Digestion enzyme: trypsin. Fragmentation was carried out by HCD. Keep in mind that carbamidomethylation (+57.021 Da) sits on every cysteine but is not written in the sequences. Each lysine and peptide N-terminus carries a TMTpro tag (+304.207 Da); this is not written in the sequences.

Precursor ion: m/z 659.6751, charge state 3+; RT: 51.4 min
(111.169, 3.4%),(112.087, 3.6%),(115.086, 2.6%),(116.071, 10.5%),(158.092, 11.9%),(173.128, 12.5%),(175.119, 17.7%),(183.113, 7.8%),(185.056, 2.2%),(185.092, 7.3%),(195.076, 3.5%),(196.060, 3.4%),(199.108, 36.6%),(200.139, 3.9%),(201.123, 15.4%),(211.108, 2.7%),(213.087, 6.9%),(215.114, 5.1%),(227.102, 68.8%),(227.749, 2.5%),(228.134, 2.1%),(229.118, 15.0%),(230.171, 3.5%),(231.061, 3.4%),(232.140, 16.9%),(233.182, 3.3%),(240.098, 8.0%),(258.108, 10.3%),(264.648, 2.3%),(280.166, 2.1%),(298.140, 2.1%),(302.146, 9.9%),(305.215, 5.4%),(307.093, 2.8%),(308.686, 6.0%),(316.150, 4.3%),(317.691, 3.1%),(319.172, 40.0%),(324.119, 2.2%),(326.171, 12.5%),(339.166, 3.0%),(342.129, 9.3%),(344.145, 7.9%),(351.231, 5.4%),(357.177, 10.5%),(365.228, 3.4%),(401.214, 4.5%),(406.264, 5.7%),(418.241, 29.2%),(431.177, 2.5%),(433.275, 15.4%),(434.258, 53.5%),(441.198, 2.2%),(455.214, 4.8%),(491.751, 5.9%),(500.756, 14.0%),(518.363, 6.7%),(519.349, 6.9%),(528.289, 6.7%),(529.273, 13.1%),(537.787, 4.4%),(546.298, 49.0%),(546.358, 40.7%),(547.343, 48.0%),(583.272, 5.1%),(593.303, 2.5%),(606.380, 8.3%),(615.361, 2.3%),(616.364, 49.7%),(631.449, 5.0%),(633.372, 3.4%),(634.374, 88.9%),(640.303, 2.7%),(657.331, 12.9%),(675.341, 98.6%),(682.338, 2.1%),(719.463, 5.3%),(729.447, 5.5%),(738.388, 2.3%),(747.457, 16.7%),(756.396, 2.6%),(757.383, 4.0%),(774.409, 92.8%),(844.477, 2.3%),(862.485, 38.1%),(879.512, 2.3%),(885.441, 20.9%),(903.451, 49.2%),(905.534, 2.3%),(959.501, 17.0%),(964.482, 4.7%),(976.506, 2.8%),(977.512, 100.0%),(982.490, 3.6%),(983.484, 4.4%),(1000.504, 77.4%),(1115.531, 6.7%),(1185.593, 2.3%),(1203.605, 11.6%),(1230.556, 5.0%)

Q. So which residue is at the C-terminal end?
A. R, that is, arginine.

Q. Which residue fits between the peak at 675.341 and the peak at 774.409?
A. It works out to 99.068, which fits valine (V) (residue mass 99.068).

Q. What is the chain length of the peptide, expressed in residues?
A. 15 amino acid residues.

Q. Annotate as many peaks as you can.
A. 112.087 imm R-NH3, 158.092 y1-NH3, 173.128 internal LS-CO, 175.119 y1, 183.113 internal LS-H2O, 185.092 internal DP-CO, 199.108 internal PE-CO, 200.139 internal QV-CO, 201.123 internal LS, 213.087 internal DP, 215.114 y2-NH3, 227.102 internal PE, 228.134 internal QV, 229.118 internal LD, 231.061 internal DD, 232.140 y2, 240.098 internal EQ-H2O, 258.108 internal EQ, 264.648 y5-H2O++, 298.140 internal SLD-H2O, 302.146 y3-NH3, 305.215 tag ion, 316.150 internal SLD, 319.172 y3, 324.119 internal DPE-H2O, 326.171 internal PEV, 339.166 internal VEQ-H2O, 342.129 internal DPE, 344.145 internal LDD, 357.177 internal VEQ, 401.214 y4-NH3, 406.264 a1, 418.241 y4, 431.177 internal SLDD, 434.258 b1, 441.198 internal LDDP, 455.214 internal PEVE, 491.751 y9-H2O++, 500.756 y9++, 519.349 a2, 528.289 y5-H2O, 529.273 y5-NH3, 546.298 y5, 547.343 b2, 583.272 internal PEVEQ, 606.380 a3, 616.364 b3-H2O, 634.374 b3, 657.331 y6-H2O, 675.341 y6, 682.338 internal PEVEQV, 719.463 a4, 729.447 b4-H2O, 747.457 b4, 756.396 y7-H2O, 757.383 y7-NH3, 774.409 y7, 844.477 b5-H2O, 862.485 b5, 885.441 y8-H2O, 903.451 y8, 959.501 b6-H2O, 977.512 b6, 982.490 y9-H2O, 983.484 y9-NH3, 1000.504 y9, 1115.531 y10, 1185.593 b8-H2O, 1203.605 b8, 1230.556 y11

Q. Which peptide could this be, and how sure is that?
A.
- ELSLDDPEVEQVSGR - 99%

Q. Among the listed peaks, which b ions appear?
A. b1, b2, b3, b4, b5, b6 and b8.

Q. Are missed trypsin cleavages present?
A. None.